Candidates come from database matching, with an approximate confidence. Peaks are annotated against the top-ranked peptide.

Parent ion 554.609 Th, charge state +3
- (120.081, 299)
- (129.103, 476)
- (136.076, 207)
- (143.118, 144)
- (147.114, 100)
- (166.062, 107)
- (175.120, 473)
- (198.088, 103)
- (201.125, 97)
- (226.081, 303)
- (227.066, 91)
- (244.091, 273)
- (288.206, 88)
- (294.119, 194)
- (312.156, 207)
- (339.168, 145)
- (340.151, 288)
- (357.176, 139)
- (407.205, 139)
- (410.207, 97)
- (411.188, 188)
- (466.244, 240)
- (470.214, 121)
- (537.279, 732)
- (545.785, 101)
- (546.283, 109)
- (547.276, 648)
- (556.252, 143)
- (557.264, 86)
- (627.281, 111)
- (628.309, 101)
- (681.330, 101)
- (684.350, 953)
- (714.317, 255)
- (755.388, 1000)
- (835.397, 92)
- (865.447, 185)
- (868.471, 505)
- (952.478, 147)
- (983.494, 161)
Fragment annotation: {"y1+": 175.120, "y4+": 556.252, "y5+": 627.281, "y6+": 714.317, "y11++": 628.309, "b1+": 166.062, "b2+": 294.119, "b3+": 407.205, "b7+": 835.397}
Best hit: [+27.9949]-HQLLEADISAHEDR (confidence 90%)
Modifications: formylation on the N-terminus
Monoisotopic mass: 1660.7805 Da
Backbone bonds with an ion: 8 of 13
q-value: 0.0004
Species: Homo sapiens
Observed mass: 1660.805 Da

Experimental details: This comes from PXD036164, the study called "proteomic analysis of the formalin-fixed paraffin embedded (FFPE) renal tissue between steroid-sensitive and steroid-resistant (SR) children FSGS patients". Derived from Homo sapiens. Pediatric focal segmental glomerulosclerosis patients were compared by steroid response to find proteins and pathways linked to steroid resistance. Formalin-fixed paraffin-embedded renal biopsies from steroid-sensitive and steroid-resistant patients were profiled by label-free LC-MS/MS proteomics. Experimental condition: material: kidney biopsy, formalin-fixed paraffin-embedded; clinical group: focal segmental glomerulosclerosis (children). The protease here was trypsin. Run on Q Exactive HF, fragmented with HCD.